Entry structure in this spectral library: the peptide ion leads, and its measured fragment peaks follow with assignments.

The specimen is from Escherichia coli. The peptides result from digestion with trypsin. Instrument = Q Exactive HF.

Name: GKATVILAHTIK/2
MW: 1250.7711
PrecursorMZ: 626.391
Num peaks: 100
92.055 33
101.072 27
102.056 56
110.073 79 Imm-H
120.082 33
129.103 999 y1-H2O
130.088 40 y1-NH3
136.077 56
141.104 29
147.115 229 y1
150.055 138
151.064 35
155.120 94
157.133 868
158.139 41
169.136 33
175.121 127
182.096 26
185.128 506
186.125 606 b2
200.142 37
214.057 272
215.142 30
218.152 50
228.137 54
239.154 187 b3-H2O
240.137 32 b3-NH3
244.168 28
249.094 389
254.153 79
257.165 204 b3
262.089 33
299.140 32
304.165 89
329.188 133
340.202 54 b4-H2O
347.198 104
348.123 26
355.129 39
358.216 108 b4
361.250 40 y3
363.135 246
365.723 30
400.153 33
410.242 27
439.272 44 b5-H2O
447.795 30 y8++
448.231 36
457.282 95 b5
476.228 124
487.798 44 b10-H2O++
496.804 47 b10++
498.314 56 y9++
502.263 44
519.320 27
520.247 102
524.602 26
547.264 42
565.291 118
565.782 201
569.343 177 y5
570.360 41 b6
571.223 140
578.339 27
586.287 38
594.806 39
600.372 38
617.400 93 parent-H2O++
617.902 105 parent-H2O++ isotope
618.340 100
619.315 97
664.426 29 y6-H2O
676.318 31
682.422 233 y6
683.444 98 b7
720.362 53
730.439 83
731.433 34
754.498 34 b8
765.339 30
777.374 580
781.521 30
795.509 339 y7
796.527 137
827.431 27
890.470 125
894.594 151 y8
898.301 28
933.499 29
937.386 195
938.403 106
948.487 43
987.487 38
995.618 247 y9
996.644 121
1004.501 376
1008.466 29
1048.501 122
1049.464 31
1066.574 429
Confidence in the match: 99%

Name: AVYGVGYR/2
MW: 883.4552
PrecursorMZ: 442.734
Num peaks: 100
70.066 256
72.081 777 Imm-V
74.061 84
84.067 205
86.097 887
87.085 54
88.040 34
101.071 62
102.055 47
104.053 41
106.035 30
110.072 143
115.087 43
120.081 136
129.101 191
130.088 72
131.045 20
133.053 48
136.076 561 Imm-Y
141.074 22
143.116 999 a2
144.122 63 a2 isotope
145.060 31
147.109 115
155.105 30
157.129 99
158.092 24 y1-NH3
159.089 20
166.060 17
169.133 30
171.114 444 b2
173.113 34
175.119 117 y1
183.137 67
185.138 142
187.128 51
191.117 55
193.097 28 int(YG-CO)
197.128 32
199.178 94
200.135 90
201.123 54
207.112 16
211.144 20
213.150 37
215.139 28
219.113 19
221.091 67 int(YG)
222.116 29
227.175 46
228.120 27
229.137 86
232.139 17
235.138 45
241.118 10
246.121 27
251.150 20
263.138 21 int(VY)
270.181 19
278.152 18
289.155 10
298.211 11
313.185 16
320.159 20 int(VYG)
338.178 15 y2
346.181 20
357.681 48 y6++
358.698 25
359.229 35
369.198 22
374.179 35
378.178 19 y3-NH3
386.731 263
391.224 42
395.203 94 y3
447.710 21
452.254 17
454.184 25
483.232 25
488.281 63
491.257 46
494.272 68 y4
499.333 28
503.272 23
532.265 16
549.275 21
551.292 215 y5
552.808 23
590.320 22
617.326 95
660.368 50
661.391 36
675.406 38
676.395 17
703.411 31
714.356 305 y6
716.388 152
747.351 32
772.442 23
774.444 18
Confidence in the match: 99%